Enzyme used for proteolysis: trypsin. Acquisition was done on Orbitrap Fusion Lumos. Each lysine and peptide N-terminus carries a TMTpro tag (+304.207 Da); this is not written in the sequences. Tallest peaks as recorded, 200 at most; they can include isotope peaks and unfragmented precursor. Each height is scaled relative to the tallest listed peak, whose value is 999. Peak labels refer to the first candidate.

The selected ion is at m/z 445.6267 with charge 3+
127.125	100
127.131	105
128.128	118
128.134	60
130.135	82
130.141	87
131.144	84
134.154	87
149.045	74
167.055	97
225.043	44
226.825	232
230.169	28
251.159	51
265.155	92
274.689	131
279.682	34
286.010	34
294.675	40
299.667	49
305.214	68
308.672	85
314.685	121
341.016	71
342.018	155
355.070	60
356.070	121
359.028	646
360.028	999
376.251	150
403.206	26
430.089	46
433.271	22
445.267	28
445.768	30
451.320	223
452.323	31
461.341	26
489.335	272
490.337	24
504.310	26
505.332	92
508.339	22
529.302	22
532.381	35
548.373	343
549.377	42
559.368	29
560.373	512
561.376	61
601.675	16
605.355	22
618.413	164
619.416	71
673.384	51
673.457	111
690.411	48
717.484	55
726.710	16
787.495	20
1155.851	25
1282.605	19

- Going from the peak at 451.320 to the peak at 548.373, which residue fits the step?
  The separation is 97.053, consistent with proline (P) at residue mass 97.053.

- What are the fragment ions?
  127.13	tag reporter
127.13	tag reporter
128.13	tag reporter
128.13	tag reporter
130.14	tag reporter
130.14	tag reporter
131.14	tag reporter
134.15	tag reporter
274.69	y2++
305.21	intact tag
376.25	b1
451.32	y1
452.32	y1 isotope
461.34	a2
489.34	b2
490.34	b2 isotope
532.38	a3
548.37	y2
549.38	y2 isotope
560.37	b3
561.38	b3 isotope
673.46	b4
787.50	b5

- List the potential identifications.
  ALALNPK
Estimated confidence: almost certain

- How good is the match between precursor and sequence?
  Expected m/z 445.6266; deviation +0.3 ppm.

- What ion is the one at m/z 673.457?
  The peak at m/z 673.457 comes from b4, that is, the first 4 residues (ALAL), charge 1+.